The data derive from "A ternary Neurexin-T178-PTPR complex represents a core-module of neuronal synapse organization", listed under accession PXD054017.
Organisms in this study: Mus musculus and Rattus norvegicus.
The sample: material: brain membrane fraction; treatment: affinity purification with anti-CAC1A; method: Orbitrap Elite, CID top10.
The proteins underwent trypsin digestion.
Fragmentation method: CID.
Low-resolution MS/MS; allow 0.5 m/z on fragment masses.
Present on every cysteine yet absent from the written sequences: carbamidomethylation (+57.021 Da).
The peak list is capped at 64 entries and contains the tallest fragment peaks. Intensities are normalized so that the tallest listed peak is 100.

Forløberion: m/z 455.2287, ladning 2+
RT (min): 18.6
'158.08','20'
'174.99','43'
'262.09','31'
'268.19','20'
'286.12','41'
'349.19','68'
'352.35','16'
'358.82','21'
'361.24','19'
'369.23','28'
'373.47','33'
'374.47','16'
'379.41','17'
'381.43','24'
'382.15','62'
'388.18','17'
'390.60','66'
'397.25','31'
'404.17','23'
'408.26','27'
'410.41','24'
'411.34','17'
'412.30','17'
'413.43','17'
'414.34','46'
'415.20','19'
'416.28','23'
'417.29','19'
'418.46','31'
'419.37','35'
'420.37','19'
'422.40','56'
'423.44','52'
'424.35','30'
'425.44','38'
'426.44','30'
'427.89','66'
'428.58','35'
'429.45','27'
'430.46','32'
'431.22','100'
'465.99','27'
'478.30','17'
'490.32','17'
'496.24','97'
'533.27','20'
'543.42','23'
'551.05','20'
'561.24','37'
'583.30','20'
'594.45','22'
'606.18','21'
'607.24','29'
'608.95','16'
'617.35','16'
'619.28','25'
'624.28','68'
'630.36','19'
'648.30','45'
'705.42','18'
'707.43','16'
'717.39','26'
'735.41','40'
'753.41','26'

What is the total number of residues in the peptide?
7 residues long.

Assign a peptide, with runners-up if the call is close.
REQHPDK (very high, 99%)

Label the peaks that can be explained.
y4 at 496.24, y5 at 624.28, b5 at 648.30, b2 at 286.12, y2 at 262.09, y5-17 at 607.24, y6 at 753.41, b4-18 at 533.27, b2-18 at 268.19, b5-18 at 630.36

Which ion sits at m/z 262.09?
The peak at m/z 262.09 is assigned to y2, which represents the last 2 residues (DK), charge 1+.

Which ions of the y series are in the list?
y2, y4, y5 and y6.

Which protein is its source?
RIKEN cDNA 9430015G10 gene (9430015G10Rik, A2ASP7, Mus musculus), residues 176 to 182.

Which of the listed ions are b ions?
b2 and b5.